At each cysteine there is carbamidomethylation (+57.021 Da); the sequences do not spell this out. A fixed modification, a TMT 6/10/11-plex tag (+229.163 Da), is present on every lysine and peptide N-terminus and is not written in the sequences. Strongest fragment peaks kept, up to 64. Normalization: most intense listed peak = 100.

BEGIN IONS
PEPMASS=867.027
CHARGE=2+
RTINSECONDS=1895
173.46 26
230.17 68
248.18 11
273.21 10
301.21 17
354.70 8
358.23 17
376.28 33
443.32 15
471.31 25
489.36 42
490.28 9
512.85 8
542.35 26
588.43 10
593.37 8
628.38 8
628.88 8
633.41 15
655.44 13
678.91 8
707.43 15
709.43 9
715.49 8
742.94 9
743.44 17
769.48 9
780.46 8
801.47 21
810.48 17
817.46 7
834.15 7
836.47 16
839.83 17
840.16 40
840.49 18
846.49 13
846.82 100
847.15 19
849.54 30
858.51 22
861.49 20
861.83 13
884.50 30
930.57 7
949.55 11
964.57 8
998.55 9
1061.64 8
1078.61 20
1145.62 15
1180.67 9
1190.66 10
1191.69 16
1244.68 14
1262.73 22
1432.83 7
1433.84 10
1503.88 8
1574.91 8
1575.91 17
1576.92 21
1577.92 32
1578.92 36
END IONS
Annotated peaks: y2 = 489.36 | y3 = 588.43 | y5 = 849.54 | y6 = 964.57 | y7 = 1078.61 | y8 = 1191.69 | y9 = 1262.73 | y11 = 1432.83 | b1 = 301.21 | b2 = 358.23 | b3 = 471.31 | b4 = 542.35 | b5 = 655.44 | b6 = 769.48 | b7 = 884.50 | b8 = 998.55 | b9 = 1145.62 | b10 = 1244.68 | b11^2 = 801.47 | a1 = 273.21 | a3 = 443.32 | parent-NH3^2 = 858.51 | cleaved tag = 230.17 | y11 13C = 1433.84
Top hit: AGIALNDNFVKL (0.99)
Chemical formula: C74[13C]8H135N17[15N]2O21
Calculated mass: 1732.0289 Da
Matched intensity: 42%
Bonds covered: 11 of 11
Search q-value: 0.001
Organism: Homo sapiens
Neutral mass: 1732.039 Da
Peptide ends: one end was not made by the enzyme

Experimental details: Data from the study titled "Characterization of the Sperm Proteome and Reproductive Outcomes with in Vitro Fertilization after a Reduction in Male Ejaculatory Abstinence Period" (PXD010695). The sample is from Homo sapiens. Recorded for this sample: material: sperm from semen; clinical group: normal. Proteolytic enzyme: trypsin. Instrument: Orbitrap Fusion; fragmentation: HCD.